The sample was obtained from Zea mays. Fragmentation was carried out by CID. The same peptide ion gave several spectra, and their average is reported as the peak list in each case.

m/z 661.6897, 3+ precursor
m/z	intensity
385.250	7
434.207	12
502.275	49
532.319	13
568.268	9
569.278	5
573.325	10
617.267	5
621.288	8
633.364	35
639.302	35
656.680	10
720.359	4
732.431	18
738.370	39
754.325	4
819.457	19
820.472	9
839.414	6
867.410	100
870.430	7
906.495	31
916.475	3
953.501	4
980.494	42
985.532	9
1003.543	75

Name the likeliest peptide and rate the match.
IHSETAVEIPSSVTFIPR [0.99]

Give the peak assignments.
y3 385.250; y4 532.319; y5 633.364; y6 732.431; y7 819.457; y8 906.495; y9 1003.543; y9^2 502.275; b5 568.268; b6 639.302; b7 738.370; b8 867.410; b8^2 434.207; b9 980.494; y9-H2O 985.532; b6-H2O 621.288; b7-H2O 720.359; a8 839.414; b5 isotope 569.278; y7 isotope 820.472

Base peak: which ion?
At m/z 867.410: b8, corresponding to the first 8 residues (IHSETAVE), charge 1+.

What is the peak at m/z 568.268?
m/z 568.268 is labelled b5, which refers to the first 5 residues (IHSET), charge 1+.

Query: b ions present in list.
b5, b6, b7, b8 and b9.

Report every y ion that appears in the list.
y3, y4, y5, y6, y7, y8 and y9.